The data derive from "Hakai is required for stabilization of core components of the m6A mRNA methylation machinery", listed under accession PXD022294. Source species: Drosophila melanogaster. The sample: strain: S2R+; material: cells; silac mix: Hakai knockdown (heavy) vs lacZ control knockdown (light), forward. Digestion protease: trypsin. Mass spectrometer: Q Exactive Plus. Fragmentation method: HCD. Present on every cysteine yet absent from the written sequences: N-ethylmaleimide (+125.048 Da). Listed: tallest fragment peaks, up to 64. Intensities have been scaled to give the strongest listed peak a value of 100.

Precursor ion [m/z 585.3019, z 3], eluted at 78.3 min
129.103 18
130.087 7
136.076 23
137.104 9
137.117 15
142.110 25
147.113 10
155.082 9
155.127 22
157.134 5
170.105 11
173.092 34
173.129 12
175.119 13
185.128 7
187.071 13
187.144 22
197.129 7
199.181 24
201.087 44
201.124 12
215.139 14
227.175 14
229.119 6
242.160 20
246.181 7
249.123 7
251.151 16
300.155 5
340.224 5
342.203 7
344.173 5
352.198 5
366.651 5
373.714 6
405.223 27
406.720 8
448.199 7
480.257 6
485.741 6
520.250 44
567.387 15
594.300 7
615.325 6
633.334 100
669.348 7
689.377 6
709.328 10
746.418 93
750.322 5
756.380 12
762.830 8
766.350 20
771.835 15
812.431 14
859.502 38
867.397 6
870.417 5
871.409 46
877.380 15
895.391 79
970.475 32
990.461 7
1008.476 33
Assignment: LHTQNDGEILLDYSK(+8)
Confidence: firm
Alternative assignments: nothing close
Modified residues: a heavy SILAC label on K15
Formula: C70[13C]6H120N18[15N]2O27
Precursor mass error: +3.7 ppm
Protein's organism: Drosophila melanogaster
Stretches of unproven order: L1-H2
Fragment matches: imm. Y at 136.08 | y1-H2O at 137.12 | y1 at 155.13 | internal GE at 187.07 | internal IL-CO at 199.18 | internal LD-CO at 201.12 | internal IL at 227.18 | internal LD at 229.12 | y2 at 242.16 | b2 at 251.15 | internal GEI at 300.16 | internal LLD at 342.20 | b3 at 352.20 | y6(2+) at 373.71 | y3 at 405.22 | b8(2+) at 448.20 | b4 at 480.26 | y4 at 520.25 | b5 at 594.30 | y5-H2O at 615.33 | y5 at 633.33 | b6 at 709.33 | y6 at 746.42 | b7 at 766.35 | y7 at 859.50 | a8 at 867.40 | b8-H2O at 877.38 | b8 at 895.39 | b9-H2O at 990.46 | b9 at 1008.48